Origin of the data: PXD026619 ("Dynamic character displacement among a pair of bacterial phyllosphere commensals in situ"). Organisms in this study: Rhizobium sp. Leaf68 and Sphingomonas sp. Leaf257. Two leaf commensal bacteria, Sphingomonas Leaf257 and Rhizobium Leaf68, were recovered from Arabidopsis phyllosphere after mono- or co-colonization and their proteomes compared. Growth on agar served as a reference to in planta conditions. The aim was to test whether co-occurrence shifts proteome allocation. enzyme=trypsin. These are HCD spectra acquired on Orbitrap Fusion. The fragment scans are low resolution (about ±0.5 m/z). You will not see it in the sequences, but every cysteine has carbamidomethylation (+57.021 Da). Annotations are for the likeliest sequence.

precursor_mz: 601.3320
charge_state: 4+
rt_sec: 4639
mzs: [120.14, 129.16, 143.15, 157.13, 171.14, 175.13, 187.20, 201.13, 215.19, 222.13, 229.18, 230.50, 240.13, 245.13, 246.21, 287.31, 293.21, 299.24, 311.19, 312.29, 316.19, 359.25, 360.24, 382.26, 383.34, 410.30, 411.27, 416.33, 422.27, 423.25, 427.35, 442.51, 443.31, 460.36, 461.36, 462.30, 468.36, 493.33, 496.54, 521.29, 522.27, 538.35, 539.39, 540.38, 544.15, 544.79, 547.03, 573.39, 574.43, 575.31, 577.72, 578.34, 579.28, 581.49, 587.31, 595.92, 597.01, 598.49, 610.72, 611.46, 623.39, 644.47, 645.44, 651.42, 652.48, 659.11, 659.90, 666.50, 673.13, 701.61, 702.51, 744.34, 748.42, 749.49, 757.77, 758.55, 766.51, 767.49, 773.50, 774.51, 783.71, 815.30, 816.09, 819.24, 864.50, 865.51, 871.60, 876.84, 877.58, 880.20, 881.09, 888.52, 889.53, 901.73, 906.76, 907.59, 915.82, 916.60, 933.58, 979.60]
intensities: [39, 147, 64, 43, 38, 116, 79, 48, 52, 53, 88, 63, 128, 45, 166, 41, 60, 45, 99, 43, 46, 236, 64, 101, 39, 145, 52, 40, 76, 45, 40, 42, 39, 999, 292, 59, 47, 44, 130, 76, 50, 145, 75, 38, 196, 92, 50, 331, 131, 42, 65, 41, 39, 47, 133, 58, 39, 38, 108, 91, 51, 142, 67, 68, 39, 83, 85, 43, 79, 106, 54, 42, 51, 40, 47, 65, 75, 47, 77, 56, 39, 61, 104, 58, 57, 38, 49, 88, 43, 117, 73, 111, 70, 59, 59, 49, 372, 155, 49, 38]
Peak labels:
mz,ion
175.13,y1
246.21,y2
359.25,y3
460.36,y4
573.39,y5
644.47,y6
773.50,y7
888.52,y8
876.84,y16²⁺
240.13,b2
311.19,b3
410.30,b4
538.35,b5
651.42,b6
766.51,b7
701.61,b13²⁺
544.15,b15³⁺
880.20,b16²⁺
587.31,b16³⁺
915.82,b17²⁺
610.72,b17³⁺
157.13,y1-H2O
229.18,y2-NH3
222.13,b2-H2O
293.21,b3-H2O
748.42,b7-H2O
382.26,a4
360.24,y3 M+1
411.27,b4 M+1
461.36,y4 M+1
574.43,y5 M+1
645.44,y6 M+1
652.48,b6 M+1
767.49,b7 M+1
889.53,y8 M+1
Candidate: [Gln->pyro-Glu]-QKAVQIDAEKLHGIDEAITLAR, almost certain, 99%
Calculated monoisotopic mass: 2401.2965 Da; Precursor error: +1.0 ppm; Intensity explained: 58%; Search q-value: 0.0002; Order taken from the database: Q1-K2, A8-G13